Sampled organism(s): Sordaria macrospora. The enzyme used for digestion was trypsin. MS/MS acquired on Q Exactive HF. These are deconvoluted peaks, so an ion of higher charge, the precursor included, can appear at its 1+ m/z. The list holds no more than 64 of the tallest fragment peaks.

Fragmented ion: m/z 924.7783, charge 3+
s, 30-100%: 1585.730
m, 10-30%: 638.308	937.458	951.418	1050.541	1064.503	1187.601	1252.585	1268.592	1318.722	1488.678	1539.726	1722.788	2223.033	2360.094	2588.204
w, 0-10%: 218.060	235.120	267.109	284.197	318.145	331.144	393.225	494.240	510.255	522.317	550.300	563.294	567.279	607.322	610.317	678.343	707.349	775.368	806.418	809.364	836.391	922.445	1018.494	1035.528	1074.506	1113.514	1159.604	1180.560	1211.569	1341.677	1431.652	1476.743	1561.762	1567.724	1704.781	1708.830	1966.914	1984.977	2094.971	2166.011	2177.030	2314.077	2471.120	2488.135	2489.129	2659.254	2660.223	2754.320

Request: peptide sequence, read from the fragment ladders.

Precursor at m/z 924.7783 and 3+, hence neutral mass 2771.313 Da.

The y ladder begins at 19.018 (water plus a proton) and is read from the C-terminus:
y(n) 393.225: +374.207 = unidentified residues
y(n) 707.349: +314.124 = tentatively Q + W, order unknown
y(n) 836.391: +129.042 = E
y(n) 951.418: +115.027 = tentatively D
y(n) 1064.503: +113.085 = L/I
y(n) 1211.569: +147.066 = F
y(n) 1268.592: +57.023 = G
y(n) 1431.652: +163.060 = Y
y(n) 1488.678: +57.026 = G
y(n) 1585.730: +97.052 = P
y(n) 1722.788: +137.058 = H
y(n) 1966.914: +244.126 = tentatively F + P, or L/I + M, order unknown
y(n) 2094.971: +128.057 = Q
y(n) 2166.011: +71.040 = A
y(n) 2223.033: +57.022 = G
y(n) 2360.094: +137.061 = H
y(n) 2489.129: +129.035 = E
y(n) 2588.204: +99.075 = V
y(n) 2659.254: +71.050 = A
Gap from the last y ion to MH+: 113.07 = L/I

Here is the b series, read from the N-terminus and starting from a proton (1.007):
b(n) 284.197: +283.190 = unidentified residues
b(n) 550.300: +266.103 = tentatively E + H, order unknown
b(n) 607.322: +57.022 = G
b(n) 806.418: +199.096 = tentatively A + Q, order unknown
b(n) 937.458: +131.040 = M
b(n) 1050.541: +113.083 = L/I
b(n) 1187.601: +137.060 = H
b(n) 1341.677: +154.076 = tentatively G + P, order unknown
b(n) 1561.762: +220.085 = tentatively G + Y, order unknown
b(n) 1708.830: +147.068 = F

Combined: LAVEHGAQMLHPGYGFL[115.027 Da]E[314.124 Da][374.207 Da]. These steps give only the mass of each gap. I and L are not distinguished.

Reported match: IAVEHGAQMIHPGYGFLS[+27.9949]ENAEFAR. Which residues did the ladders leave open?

- S[+27.9949]: calculated 115.027, observed 115.027
- NAE: calculated 314.123, observed 314.124
- FAR: calculated 374.207, observed 374.207
Whole peptide: calculated 2771.313 Da, measured 2771.313.

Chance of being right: 90%
Fragment matches:
internal-HP	235.120
internal-EH	267.109
b3	284.197
internal-PGY	318.145
internal-AQM	331.144
y3	393.225
b5	550.300
b6	607.322
y6	707.349
b8	806.418
y7	836.391
b9	937.458
y8	951.418
b10	1050.541
y9	1064.503
y19-H2O++	1074.506
a11	1159.604
y21++	1180.560
b11	1187.601
y10	1211.569
y11	1268.592
b13	1341.677
y12	1431.652
y13	1488.678
b15	1561.762
y14-H2O	1567.724
y14	1585.730
y15-H2O	1704.781
b16	1708.830
y15	1722.788
y17	1966.914
y18	2094.971
y19	2166.011
y20	2223.033
y21	2360.094
y22-H2O	2471.120
y22	2489.129
y23	2588.204
y24	2659.254